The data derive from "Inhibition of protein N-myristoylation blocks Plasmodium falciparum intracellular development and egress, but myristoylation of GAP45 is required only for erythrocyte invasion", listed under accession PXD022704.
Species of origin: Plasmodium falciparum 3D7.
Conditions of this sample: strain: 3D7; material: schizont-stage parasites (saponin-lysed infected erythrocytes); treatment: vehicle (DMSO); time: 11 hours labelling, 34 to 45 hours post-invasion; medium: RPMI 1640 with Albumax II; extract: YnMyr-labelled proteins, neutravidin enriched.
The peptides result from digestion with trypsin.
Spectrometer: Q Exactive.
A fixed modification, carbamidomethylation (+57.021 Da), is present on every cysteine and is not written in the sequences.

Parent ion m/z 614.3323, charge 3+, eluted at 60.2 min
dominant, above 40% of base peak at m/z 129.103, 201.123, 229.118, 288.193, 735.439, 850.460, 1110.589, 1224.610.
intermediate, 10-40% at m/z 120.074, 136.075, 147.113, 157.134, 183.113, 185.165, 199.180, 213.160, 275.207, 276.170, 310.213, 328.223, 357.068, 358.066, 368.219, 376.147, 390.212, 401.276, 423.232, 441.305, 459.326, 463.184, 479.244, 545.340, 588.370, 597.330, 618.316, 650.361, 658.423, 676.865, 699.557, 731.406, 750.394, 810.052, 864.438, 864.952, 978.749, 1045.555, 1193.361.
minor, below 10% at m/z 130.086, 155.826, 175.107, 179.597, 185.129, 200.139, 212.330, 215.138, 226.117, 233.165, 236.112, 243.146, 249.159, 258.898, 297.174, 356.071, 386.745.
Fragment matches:
ion	m/z
y1-H2O+	129.103
y1-NH3+	130.086
immonium Y	136.075
y1+	147.113
AI-CO internal	157.134
AI internal	185.129
a2+	201.123
b2+	229.118
KN internal	243.146
y2+	275.207
FK internal	276.170
y6++	368.219
PYD internal	376.147
FKN internal	390.212
y4+	459.326
DFEA internal	463.184
y5+	588.370
b10-H2O++	618.316
y11++	676.865
b6+	731.406
y6+	735.439
y12++	750.394
y7+	850.460
y14++	864.438
y9+	1110.589
y10+	1224.610
Possible peptides:
1. IDLFKNPYDFEAIKK [99%]
Calculated monoisotopic mass: 1839.9771 Da | Share of listed intensity explained: 58% | Cleavages seen: 12 of 14